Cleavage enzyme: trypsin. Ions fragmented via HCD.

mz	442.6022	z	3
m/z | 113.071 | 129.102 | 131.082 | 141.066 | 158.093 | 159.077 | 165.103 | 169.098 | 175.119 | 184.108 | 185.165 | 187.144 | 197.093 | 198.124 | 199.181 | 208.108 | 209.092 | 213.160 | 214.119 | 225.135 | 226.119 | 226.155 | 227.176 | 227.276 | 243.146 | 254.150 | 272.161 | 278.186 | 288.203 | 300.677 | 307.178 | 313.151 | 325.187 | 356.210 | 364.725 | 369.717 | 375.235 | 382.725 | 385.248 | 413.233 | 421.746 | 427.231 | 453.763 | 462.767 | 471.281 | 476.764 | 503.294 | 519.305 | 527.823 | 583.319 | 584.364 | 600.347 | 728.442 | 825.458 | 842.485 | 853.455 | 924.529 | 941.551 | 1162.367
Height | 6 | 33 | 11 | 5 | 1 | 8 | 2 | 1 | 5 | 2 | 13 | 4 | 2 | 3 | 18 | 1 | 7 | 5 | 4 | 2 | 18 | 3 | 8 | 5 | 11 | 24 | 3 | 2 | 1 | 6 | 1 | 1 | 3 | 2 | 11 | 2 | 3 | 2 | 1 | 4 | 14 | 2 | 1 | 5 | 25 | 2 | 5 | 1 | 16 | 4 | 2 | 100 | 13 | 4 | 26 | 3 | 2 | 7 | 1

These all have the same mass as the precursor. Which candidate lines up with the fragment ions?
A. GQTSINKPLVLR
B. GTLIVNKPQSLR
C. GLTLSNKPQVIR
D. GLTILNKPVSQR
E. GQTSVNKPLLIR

Result: B, GTLIVNKPQSLR. The b and y ion matches total 2 for A, 17 for B, 7 for C, 6 for D and 2 for E.

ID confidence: 99%
Explained peaks: 175.12 -> y1 +R | 288.20 -> y2 +L | 375.24 -> y3 +S | 503.29 -> y4 +Q | 600.35 -> y5 +P | 300.68 -> y5^2 | 728.44 -> y6 +K | 364.73 -> y6^2 | 842.49 -> y7 +N | 421.75 -> y7^2 | 941.55 -> y8 +V | 471.28 -> y8^2 | 527.82 -> y9^2 +I | 584.36 -> y10^2 +L | 159.08 -> b2 +GT | 272.16 -> b3 +L | 385.25 -> b4 +I | 158.09 -> y1-NH3 | 243.15 -> y4-H2O^2 | 583.32 -> y5-NH3 | 356.21 -> y6-NH3^2 | 825.46 -> y7-NH3 | 413.23 -> y7-NH3^2 | 924.53 -> y8-NH3 | 462.77 -> y8-NH3^2 | 519.31 -> y9-NH3^2 | 141.07 -> b2-H2O | 254.15 -> b3-H2O | 131.08 -> a2 | 185.17 -> int IV-CO | 198.12 -> int PQ-CO | 199.18 -> int LI-CO | 213.16 -> int IV | 214.12 -> int VN | 226.12 -> int PQ | 226.16 -> int KP | 227.18 -> int LI | 313.15 -> int PQS